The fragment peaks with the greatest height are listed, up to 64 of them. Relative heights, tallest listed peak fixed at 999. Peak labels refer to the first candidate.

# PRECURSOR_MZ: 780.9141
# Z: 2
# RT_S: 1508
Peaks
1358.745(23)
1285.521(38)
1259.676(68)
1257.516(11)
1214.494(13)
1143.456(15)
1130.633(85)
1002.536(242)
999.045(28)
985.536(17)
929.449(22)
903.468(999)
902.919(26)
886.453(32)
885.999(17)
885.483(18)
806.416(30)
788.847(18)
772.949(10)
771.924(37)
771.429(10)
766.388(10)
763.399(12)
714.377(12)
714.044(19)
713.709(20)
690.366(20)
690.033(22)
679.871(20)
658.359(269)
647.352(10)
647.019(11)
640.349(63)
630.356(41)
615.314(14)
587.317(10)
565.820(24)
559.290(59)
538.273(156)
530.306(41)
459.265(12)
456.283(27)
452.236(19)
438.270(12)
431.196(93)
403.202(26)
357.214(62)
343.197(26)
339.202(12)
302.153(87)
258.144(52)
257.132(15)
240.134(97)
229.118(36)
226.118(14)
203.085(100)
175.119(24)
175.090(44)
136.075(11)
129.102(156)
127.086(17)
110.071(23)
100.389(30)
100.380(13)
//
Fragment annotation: 175.119: y1 +R, 459.265: y4 +AVN, 530.306: y5 +A, 806.416: y7 +FE, 903.468: y8 +P, 452.236: y8 2+, 1002.536: y9 +V, 1130.633: y10 +K, 565.820: y10 2+, 1259.676: y11 +E, 1358.745: y12 +V, 679.871: y12 2+, 203.085: b2 +AM, 302.153: b3 +V, 431.196: b4 +E, 559.290: b5 +K, 658.359: b6 +V, 640.349: b6-H2O, 175.090: a2, 403.202: a4, 229.118: internal VE, 240.134: internal EK-H2O, 258.144: internal EK, 339.202: internal VEK-H2O, 357.214: internal VEK, 456.283: internal VEKV, 615.314: internal PFEAAV
Likeliest peptide: AMVEKVPFEAAVNR
Confidence: 99%
Other possibilities: n/a
Molecular formula: C69H113N19O20S | Theoretical neutral mass: 1559.8130 Da | Intensity explained: 73% | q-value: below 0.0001 | From protein: LicD family protein (Amuc_1746, B2UMK8) | Residues: 292-305 | Organism: Akkermansia muciniphila
Probably mixed in: CTGNYGRFDEAAKYIDPRHE [z=3] - 538.273: y4, 766.388: y6, 929.449: y7, 1143.456: b10, 1214.494: b11, 1285.521: b12

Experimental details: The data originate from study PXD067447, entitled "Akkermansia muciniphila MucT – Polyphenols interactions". This one is from Akkermansia muciniphila ATCC BAA-835. Sample details: strain: MucT (ATCC BAA-835); material: cells; medium: basal medium; treatment: vehicle control; time: 21 h. Enzyme used for proteolysis: trypsin. Setup: Orbitrap Exploris 480, HCD.